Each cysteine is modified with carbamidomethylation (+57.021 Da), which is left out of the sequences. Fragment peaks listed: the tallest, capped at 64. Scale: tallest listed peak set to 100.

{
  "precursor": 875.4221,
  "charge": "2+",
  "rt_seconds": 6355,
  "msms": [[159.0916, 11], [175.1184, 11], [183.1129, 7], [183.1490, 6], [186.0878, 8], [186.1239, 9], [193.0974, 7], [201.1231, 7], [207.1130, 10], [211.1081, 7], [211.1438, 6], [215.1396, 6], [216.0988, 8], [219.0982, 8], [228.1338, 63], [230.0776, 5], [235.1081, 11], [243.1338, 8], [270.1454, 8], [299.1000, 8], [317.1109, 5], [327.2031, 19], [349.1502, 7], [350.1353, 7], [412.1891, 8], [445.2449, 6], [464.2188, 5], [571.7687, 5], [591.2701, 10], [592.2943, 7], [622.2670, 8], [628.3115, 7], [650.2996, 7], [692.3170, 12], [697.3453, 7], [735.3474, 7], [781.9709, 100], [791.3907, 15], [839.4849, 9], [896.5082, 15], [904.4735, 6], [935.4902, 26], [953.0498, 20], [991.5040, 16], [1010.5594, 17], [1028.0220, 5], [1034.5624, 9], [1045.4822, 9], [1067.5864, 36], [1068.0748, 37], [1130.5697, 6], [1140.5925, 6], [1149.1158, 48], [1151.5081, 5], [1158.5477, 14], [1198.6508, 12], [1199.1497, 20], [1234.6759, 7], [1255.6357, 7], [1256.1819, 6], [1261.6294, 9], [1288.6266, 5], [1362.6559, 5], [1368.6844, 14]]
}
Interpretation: GQYISPFHDIPIYAE
Match confidence: medium, 65%
Observed mass: 1748.830 Da
Peak annotations: 1368.68 b12+, 1158.55 b10+, 1045.48 b9+, 186.09 b2+, 219.10 y2+, 628.31 b11++, 592.29 y5+, 349.15 b3+, 1130.57 a10+, 1288.63 y11+

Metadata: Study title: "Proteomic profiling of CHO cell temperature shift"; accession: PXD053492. This one is from Cricetulus griseus. Sample details: strain: CHO-K1 (monoclonal antibody producing); material: cells; medium: SFM-II; treatment: 37 °C (no shift). Digestion protease: trypsin. The instrument in this experiment was Orbitrap Eclipse; ions were fragmented by HCD.